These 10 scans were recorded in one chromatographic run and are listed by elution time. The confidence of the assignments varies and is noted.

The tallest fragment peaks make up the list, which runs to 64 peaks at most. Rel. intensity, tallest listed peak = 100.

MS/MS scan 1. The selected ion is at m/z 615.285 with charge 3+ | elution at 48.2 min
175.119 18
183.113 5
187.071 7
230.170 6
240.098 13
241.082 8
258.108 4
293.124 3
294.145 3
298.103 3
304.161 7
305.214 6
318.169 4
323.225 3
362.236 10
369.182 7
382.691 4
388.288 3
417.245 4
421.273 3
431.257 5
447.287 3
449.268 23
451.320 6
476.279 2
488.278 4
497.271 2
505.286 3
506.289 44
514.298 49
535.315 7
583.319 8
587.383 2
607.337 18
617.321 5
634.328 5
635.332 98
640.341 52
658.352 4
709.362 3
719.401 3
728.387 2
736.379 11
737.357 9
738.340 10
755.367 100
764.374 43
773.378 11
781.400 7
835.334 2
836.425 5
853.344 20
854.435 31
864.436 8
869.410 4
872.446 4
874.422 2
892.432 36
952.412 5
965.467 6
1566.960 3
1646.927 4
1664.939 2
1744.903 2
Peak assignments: 175.119 (y1); 304.161 (y2); 417.245 (y3); 514.298 (y4); 853.344 (y7); 952.412 (y8); 362.236 (b1); 449.268 (b2); 506.289 (b3); 635.332 (b4); 764.374 (b5); 892.432 (b6); 497.271 (y4-17); 583.319 (y5-98); 640.341 (y6-98); 755.367 (y7-98); 835.334 (y7-18); 854.435 (y8-98); 431.257 (b2-18); 488.278 (b3-18); 617.321 (b4-18); 874.422 (b6-18); 421.273 (a2); 607.337 (a4); 736.379 (a5); 864.436 (a6); 187.071 (internal-GE); 240.098 (internal-EQ-18); 258.108 (internal-EQ); 305.214 (whole tag)
Assignment: (tmtpro)-GSGEEQVN(deam)GS(ph)PLER (0.90)
Source protein: Zinc finger transcription factor Trps1 (Trps1, Q925H1); Organism: Mus musculus; Order not fixed by the main ion series: N8-S10

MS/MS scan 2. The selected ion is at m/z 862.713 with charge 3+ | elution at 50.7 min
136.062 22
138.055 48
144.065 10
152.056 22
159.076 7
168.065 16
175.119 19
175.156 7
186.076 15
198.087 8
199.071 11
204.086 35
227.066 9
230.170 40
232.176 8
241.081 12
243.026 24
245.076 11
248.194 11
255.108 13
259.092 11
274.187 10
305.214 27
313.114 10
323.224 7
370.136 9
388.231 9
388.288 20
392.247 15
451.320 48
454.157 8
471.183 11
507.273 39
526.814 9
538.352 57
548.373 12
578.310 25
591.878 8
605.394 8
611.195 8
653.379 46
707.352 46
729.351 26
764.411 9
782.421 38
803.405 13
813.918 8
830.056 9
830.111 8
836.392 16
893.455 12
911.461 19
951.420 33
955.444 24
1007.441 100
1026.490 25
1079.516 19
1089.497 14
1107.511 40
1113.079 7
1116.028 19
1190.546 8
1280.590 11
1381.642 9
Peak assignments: 451.320 (y1); 538.352 (y2); 653.379 (y3); 782.421 (y4); 911.461 (y5); 1026.490 (y6); 392.247 (b1); 507.273 (b2); 578.310 (b3); 707.352 (b4); 836.392 (b5); 951.420 (b6); 1107.511 (b8); 764.411 (y4-18); 893.455 (y5-18); 1280.590 (y9-98); 1381.642 (y10-98); 1089.497 (b8-18); 1190.546 (b9-18); 1079.516 (a8); 830.056 (precursor-98^3); 159.076 (internal-TG); 227.066 (internal-ED-18); 241.081 (internal-EE-18); 245.076 (internal-ED); 259.092 (internal-EE); 305.214 (whole tag)
Assignment: (tmtpro)-SDAEEDGVTGS(ph)QDEEDSK(tmtpro) (0.95); else (tmtpro)-SDAEEDGVT(ph)GSQDEEDSK(tmtpro) (0.05)
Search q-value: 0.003; Source protein: Calnexin (Canx, P35564); Organism: Mus musculus; Order not fixed by the main ion series: G7-V8, T9-Q12

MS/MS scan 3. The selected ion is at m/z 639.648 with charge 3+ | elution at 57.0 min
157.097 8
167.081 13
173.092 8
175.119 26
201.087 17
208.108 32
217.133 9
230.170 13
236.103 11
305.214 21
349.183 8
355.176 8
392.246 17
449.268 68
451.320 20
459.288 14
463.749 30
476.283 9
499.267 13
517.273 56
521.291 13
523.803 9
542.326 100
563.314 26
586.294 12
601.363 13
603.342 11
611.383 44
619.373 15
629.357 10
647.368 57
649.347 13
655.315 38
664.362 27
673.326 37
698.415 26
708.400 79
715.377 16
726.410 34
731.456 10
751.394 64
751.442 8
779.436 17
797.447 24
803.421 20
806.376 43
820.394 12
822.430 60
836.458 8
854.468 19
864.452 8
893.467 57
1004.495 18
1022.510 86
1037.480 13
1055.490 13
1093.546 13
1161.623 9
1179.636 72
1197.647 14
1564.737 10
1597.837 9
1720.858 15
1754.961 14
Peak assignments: 175.119 (y1); 476.283 (y4); 563.314 (y5); 664.362 (y6); 751.394 (y7); 822.430 (y8); 893.467 (y9); 1022.510 (y10); 1093.546 (y11); 459.288 (b2); 1004.495 (y10-18); 542.326 (b3-98); 726.410 (b5-98); 806.376 (b5-18); 797.447 (b6-98); 305.214 (whole tag)
Assignment: (tmtpro)-PGT(ph)PSAEAASTSSTLR (0.99)
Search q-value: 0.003; Source protein: General transcription factor IIF subunit 1 (Gtf2f1, Q3THK3); Organism: Mus musculus; Order not fixed by the main ion series: P1-G2, T3-S5, S13-L15

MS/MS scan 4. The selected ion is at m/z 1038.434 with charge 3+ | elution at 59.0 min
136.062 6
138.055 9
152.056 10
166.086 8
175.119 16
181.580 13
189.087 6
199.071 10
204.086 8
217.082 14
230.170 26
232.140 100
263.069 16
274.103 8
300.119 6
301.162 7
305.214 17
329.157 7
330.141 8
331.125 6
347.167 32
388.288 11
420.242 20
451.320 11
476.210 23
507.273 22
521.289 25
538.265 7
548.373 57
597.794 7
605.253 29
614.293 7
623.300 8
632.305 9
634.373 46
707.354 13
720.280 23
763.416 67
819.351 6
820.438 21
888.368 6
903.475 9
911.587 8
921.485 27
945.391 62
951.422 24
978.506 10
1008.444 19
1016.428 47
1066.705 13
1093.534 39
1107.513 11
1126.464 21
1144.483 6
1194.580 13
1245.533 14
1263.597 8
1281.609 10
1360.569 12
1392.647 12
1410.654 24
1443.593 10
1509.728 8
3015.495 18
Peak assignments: 175.119 (y1); 232.140 (y2); 420.242 (b1); 521.289 (b2); 634.373 (b3); 763.416 (b4); 820.438 (b5); 921.485 (b6); 978.506 (b7); 1093.534 (b8); 1194.580 (b9); 1281.609 (b10); 1410.654 (b11); 1509.728 (b12); 329.157 (y3-17); 888.368 (y8-17); 945.391 (y9-17); 1016.428 (y10-17); 1144.483 (y11-17); 720.280 (y13-18^2); 903.475 (b6-18); 1263.597 (b10-18); 1392.647 (b11-18); 189.087 (internal-TS); 199.071 (internal-DT-18); 217.082 (internal-DT); 263.069 (internal-M(ox)D); 274.103 (internal-TGD); 331.125 (internal-GTGD); 305.214 (whole tag)
Assignment: (tmtpro)-DTLEGTGDTSEVM(ox)DT(ph)QAGSVDEENGR (0.80)

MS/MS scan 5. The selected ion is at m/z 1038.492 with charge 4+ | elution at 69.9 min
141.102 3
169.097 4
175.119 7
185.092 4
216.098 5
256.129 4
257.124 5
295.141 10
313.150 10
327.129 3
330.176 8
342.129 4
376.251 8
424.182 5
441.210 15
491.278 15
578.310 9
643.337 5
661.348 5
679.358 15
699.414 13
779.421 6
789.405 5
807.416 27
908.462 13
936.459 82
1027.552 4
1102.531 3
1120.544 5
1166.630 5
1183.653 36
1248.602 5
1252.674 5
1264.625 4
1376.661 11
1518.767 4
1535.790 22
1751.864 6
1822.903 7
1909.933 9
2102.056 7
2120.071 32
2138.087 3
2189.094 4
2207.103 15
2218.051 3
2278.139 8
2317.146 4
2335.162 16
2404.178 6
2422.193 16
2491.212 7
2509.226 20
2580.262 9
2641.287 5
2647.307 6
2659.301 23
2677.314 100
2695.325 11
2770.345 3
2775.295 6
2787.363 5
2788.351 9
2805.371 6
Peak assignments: 175.119 (y1); 699.414 (y7); 1183.653 (y12); 2138.087 (y22); 2695.325 (y29); 376.251 (b1); 491.278 (b2); 578.310 (b3); 679.358 (b4); 807.416 (b5); 936.459 (b6); 1166.630 (y12-17); 1252.674 (y13-18); 1535.790 (y16-18); 1751.864 (y18-18); 1822.903 (y19-18); 1909.933 (y20-18); 2120.071 (y22-18); 2207.103 (y23-18); 2278.139 (y24-18); 2335.162 (y25-18); 2422.193 (y26-18); 2509.226 (y27-18); 2580.262 (y28-18); 2677.314 (y29-18); 2805.371 (y30-18); 661.348 (b4-18); 789.405 (b5-18); 1102.531 (b8-98); 779.421 (a5); 908.462 (a6); 141.102 (internal-PA-28); 169.097 (internal-PA); 185.092 (internal-SP); 216.098 (internal-SGA); 256.129 (internal-PAS); 257.124 (internal-QQ); 313.150 (internal-GASP)
Assignment: (tmtpro)-AN(deam)STQEPS(ph)QQPASSGASPLSASEGPESPGSSRPSVAGLR (0.90)
Source protein: PDZ and LIM domain protein 5 (Pdlim5, Q8CI51); Organism: Mus musculus; Order not fixed by the main ion series: P7-Q10, P11-S17, P18-S27, P28-R32, P33-L38

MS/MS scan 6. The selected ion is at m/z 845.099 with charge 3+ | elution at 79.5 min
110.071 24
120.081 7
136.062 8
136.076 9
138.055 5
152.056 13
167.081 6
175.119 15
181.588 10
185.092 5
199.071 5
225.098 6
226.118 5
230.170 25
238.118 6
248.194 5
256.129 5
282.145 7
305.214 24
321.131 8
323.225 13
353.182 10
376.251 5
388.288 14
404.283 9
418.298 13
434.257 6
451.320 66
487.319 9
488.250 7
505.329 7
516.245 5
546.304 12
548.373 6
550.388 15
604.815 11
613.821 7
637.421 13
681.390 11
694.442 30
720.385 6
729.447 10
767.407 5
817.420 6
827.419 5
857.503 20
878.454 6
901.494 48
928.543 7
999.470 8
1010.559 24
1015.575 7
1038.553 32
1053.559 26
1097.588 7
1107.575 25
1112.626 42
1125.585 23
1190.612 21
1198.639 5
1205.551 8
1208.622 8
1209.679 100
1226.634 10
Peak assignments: 451.320 (y1); 550.388 (y2); 637.421 (y3); 694.442 (y4); 857.503 (y5); 928.543 (y6); 1015.575 (y7); 1112.626 (y8); 1209.679 (y9); 418.298 (b1); 827.419 (b4); 999.470 (b6); 487.319 (b2-98); 729.447 (b4-98); 901.494 (b6-98); 1038.553 (b7-98); 1125.585 (b8-98); 1205.551 (b8-18); 1226.634 (b9-98); 613.821 (b9-98^2); 167.081 (internal-PS-18); 185.092 (internal-PS); 225.098 (internal-HS); 238.118 (internal-PSA-18); 256.129 (internal-PSA); 282.145 (internal-PPS); 353.182 (internal-PPSA); 516.245 (internal-PPSAY); 110.071 (imm(H)); 136.076 (imm(Y)); 305.214 (whole tag)
Assignment: (tmtpro)-LS(ph)LEGDHSTPPSAYGSVK(tmtpro) (0.99)
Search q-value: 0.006; Source protein: Annexin A2 (Anxa2, P07356); Organism: Mus musculus; Order not fixed by the main ion series: S2-E4, G5-D6, H7-T9

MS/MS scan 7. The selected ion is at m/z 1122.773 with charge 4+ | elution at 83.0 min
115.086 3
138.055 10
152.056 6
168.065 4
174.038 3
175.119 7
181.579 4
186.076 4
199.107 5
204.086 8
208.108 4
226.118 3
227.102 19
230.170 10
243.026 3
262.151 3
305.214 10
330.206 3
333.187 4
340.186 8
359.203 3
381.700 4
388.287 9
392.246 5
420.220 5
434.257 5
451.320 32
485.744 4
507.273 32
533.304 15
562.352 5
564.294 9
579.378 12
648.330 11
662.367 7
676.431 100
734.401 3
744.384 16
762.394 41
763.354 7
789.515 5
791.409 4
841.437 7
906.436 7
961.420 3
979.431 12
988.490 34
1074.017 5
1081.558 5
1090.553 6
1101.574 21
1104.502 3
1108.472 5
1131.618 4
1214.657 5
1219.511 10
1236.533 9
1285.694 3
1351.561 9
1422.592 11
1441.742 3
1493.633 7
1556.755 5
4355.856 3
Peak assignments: 175.119 (y1); 262.151 (y2); 333.187 (y3); 420.220 (y4); 533.304 (y5); 648.330 (y6); 763.354 (y7); 979.431 (y9); 1108.472 (y10); 1236.533 (y11); 1351.561 (y12); 1422.592 (y13); 1493.633 (y14); 392.246 (b1); 507.273 (b2); 564.294 (b3); 961.420 (y9-18); 1219.511 (y11-17); 744.384 (b5-98); 841.437 (b6-98); 1441.742 (b12-98); 340.186 (internal-PEL); 305.214 (whole tag)
Assignment: (tmtpro)-SN(deam)GPT(ph)PELLASSPPDNK(tmtpro)SPDEATAADQESEDDLSASR (0.90)
Source protein: FERM, ARHGEF and pleckstrin domain-containing protein 1 (Farp1, F8VPU2); Organism: Mus musculus; Order not fixed by the main ion series: P4-T23, S29-E30

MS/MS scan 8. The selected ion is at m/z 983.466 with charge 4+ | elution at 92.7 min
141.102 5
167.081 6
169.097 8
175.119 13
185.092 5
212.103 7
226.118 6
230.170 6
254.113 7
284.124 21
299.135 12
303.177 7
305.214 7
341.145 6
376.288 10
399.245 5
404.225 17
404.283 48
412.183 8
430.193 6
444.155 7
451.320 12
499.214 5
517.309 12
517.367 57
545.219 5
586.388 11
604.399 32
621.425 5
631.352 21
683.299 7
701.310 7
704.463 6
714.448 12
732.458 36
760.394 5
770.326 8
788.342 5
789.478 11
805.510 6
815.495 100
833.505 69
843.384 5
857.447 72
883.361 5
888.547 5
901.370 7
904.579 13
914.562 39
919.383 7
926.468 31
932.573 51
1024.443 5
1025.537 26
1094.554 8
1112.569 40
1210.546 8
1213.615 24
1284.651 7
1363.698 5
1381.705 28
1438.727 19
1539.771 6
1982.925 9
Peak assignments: 175.119 (y1); 303.177 (y2); 404.225 (y3); 517.309 (y4); 631.352 (y5); 760.394 (y6); 857.447 (y7); 1024.443 (y8); 1210.546 (y10); 404.283 (b1); 517.367 (b2); 604.399 (b3); 732.458 (b4); 833.505 (b5); 932.573 (b6); 926.468 (y8-98); 1025.537 (y9-98); 1112.569 (y10-98); 1213.615 (y11-98); 1284.651 (y12-98); 683.299 (y12-17^2); 1381.705 (y13-98); 1438.727 (y14-98); 1539.771 (y15-98); 1982.925 (y19-98); 586.388 (b3-18); 714.448 (b4-18); 815.495 (b5-18); 914.562 (b6-18); 376.288 (a1); 704.463 (a4); 805.510 (a5); 904.579 (a6); 141.102 (internal-PA-28); 167.081 (internal-PS-18); 169.097 (internal-PA); 185.092 (internal-PS); 226.118 (internal-GPA); 284.124 (internal-PAD); 341.145 (internal-PEN); 430.193 (internal-PSSGT); 444.155 (internal-PADC(cam)); 545.219 (internal-PSSGTN(deam)); 305.214 (whole tag)
Assignment: (tmtpro)-VLSQTVPSSGTN(deam)GVSMPADC(cam)TGPATSVS(ph)PENLTQR (0.90)
Source protein: Ran-binding protein 3 (Ranbp3, Q9CT10); Organism: Mus musculus; Order not fixed by the main ion series: P7-T25, S26-V27

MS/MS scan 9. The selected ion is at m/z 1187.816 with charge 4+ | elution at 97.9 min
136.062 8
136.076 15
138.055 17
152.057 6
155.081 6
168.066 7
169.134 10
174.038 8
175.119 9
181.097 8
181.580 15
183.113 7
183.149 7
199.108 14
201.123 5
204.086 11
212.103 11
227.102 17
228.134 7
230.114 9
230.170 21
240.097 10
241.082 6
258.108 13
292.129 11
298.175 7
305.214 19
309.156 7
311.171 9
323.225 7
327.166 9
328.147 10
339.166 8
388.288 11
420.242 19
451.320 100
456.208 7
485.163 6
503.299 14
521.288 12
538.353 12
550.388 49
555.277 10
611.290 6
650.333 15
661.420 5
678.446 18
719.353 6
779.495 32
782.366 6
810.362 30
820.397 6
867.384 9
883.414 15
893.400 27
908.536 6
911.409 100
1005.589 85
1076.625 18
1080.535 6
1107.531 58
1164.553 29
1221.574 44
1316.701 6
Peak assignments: 451.320 (y1); 550.388 (y2); 678.446 (y3); 779.495 (y4); 908.536 (y5); 1005.589 (y6); 503.299 (y6^2); 1076.625 (y7); 420.242 (b1); 521.288 (b2); 650.333 (b3); 810.362 (b4); 911.409 (b5); 1107.531 (b7); 1164.553 (b8); 1221.574 (b9); 661.420 (y3-17); 1316.701 (y9-17); 893.400 (b5-18); 782.366 (a4); 883.414 (a5); 155.081 (internal-GP); 181.097 (internal-TP-18); 199.108 (internal-TP); 212.103 (internal-GGP); 227.102 (internal-PE); 228.134 (internal-QV); 230.114 (internal-TQ); 240.097 (internal-EQ-18); 258.108 (internal-EQ); 292.129 (internal-YQ); 298.175 (internal-TPV); 309.156 (internal-PTQ-18); 311.171 (internal-PVGG); 327.166 (internal-PTQ); 456.208 (internal-PETQ); 555.277 (internal-PTQVE); 136.076 (imm(Y)); 305.214 (whole tag)
Assignment: (tmtpro)-DTEC(cam)TPVGGPLS(ph)LEQVQN(deam)GNDTPTQVEYQEAPETQVK(tmtpro) (0.60); else (tmtpro)-DTEC(cam)TPVGGPLS(ph)LEQVQNGN(deam)DTPTQVEYQEAPETQVK(tmtpro) (0.10)

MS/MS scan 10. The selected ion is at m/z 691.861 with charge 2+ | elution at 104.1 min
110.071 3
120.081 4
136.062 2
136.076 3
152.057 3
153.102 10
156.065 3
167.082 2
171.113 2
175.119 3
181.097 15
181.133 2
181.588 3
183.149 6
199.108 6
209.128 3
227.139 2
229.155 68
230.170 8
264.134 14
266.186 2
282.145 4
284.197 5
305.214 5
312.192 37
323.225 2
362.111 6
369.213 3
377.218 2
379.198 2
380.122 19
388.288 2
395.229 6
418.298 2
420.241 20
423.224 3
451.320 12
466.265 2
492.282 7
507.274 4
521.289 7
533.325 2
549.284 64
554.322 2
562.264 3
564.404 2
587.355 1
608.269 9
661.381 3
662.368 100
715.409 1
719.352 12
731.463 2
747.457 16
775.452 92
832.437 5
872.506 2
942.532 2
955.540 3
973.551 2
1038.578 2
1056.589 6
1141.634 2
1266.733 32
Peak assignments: 229.155 (y2); 608.269 (y5); 420.241 (b1); 549.284 (b2); 662.368 (b3); 775.452 (b4); 872.506 (b5); 973.551 (b6); 312.192 (y3-98); 955.540 (b6-18); 1056.589 (b7-98); 521.289 (a2); 747.457 (a4); 171.113 (internal-PT-28); 181.097 (internal-PT-18); 199.108 (internal-PT); 362.111 (internal-PTT(ph)-18); 380.122 (internal-PTT(ph)); 305.214 (whole tag)
Assignment: (tmtpro)-DEILPTT(ph)PI (0.99)
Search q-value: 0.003; Source protein: Small ribosomal subunit protein uS3 (Rps3, P62908); Organism: Mus musculus; Order not fixed by the main ion series: P8-I9

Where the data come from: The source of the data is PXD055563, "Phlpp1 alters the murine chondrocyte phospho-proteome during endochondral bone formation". Species of origin: Mus musculus. Conditions of this sample: material: chondrocytes; extract: phosphopeptide enriched (Fe-NTA); fraction: 09. Cleavage enzyme: trypsin. Spectrometer: Orbitrap Fusion Lumos.